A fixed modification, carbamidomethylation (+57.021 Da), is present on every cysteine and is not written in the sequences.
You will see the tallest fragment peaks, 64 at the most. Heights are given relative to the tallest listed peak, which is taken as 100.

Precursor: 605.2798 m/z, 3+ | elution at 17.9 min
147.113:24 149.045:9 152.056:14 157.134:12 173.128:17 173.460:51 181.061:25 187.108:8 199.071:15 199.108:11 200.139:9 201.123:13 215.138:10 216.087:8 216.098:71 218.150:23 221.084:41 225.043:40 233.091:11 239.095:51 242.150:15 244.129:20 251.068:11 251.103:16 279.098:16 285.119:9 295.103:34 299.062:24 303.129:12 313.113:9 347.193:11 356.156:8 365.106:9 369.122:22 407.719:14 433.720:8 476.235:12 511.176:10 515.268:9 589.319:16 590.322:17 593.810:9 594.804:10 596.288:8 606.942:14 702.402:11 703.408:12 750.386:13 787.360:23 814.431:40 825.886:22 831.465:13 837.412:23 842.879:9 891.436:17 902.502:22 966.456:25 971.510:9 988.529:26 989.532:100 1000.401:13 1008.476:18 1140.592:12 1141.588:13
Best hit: YDEEHPTQPIQEEAK (0.98)
Mods: none
Mass error: +0.5 ppm
Backbone bonds with an ion: 8 of 14
Measured neutral mass: 1812.818 Da
Annotation: y(1) 147.113, y(2)-H2O 200.139, y(2)-NH3 201.123, y(2) 218.150, a(2) 251.103, b(2) 279.098, y(3) 347.193, y(7)++ 407.719, y(4) 476.235, y(7) 814.431, y(14)++ 825.886, b(8) 1000.401, y(10) 1140.592, y(10) isotope 1141.588

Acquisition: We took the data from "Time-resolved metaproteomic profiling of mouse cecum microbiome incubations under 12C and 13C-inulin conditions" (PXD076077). Enzyme used for proteolysis: trypsin. Instrument and fragmentation method: Orbitrap Fusion, HCD.